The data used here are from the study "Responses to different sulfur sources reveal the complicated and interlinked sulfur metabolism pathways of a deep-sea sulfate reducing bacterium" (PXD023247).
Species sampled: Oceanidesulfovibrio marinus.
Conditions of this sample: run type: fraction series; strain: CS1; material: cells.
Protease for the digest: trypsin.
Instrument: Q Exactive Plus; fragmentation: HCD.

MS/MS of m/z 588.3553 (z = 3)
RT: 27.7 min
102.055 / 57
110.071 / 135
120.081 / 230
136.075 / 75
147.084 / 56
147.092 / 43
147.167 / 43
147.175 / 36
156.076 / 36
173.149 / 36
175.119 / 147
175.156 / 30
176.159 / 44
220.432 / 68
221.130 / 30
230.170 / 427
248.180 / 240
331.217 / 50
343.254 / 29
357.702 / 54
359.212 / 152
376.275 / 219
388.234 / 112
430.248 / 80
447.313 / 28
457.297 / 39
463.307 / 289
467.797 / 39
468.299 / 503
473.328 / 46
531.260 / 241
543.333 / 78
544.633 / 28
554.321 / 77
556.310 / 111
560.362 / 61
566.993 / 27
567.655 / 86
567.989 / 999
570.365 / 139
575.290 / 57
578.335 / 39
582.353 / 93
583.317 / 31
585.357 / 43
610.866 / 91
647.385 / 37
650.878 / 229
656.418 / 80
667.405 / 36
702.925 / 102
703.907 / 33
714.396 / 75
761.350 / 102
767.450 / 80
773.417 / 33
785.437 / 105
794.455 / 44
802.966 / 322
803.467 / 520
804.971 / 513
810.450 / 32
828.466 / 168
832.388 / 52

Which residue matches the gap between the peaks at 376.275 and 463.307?
gap=87.032; residue=serine (S); residue mass=87.032

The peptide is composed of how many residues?
10 residues.

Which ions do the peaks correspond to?
468.299 y4(2+), 230.170 whole tag, 463.307 y2, 650.878 b8(2+), 376.275 y1, 828.466 b6, 359.212 b1, 702.925 y9(2+), 582.353 precursor-18(3+), 610.866 y7(2+), 430.248 b2, 656.418 b4, 543.333 b3, 554.321 y6(2+), 102.055 Imm-E, 331.217 a1, 578.335 y3, 667.405 y8(2+), 810.450 b6-18

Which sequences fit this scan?
  (tmt)-EALLGDK(tmt)DSK(tmt) - 99%

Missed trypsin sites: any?
Yes; the enzyme missed 1, after K7.

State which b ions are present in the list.
b1, b2, b3, b4, b6 and b8.

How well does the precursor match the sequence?
Error -0.2 ppm vs. calculated m/z 588.3554.

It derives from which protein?
PaaI family thioesterase (E8L03_13265, A0ABX6NHW2), residues 38 to 47 (other genes whose proteins hold it: 1).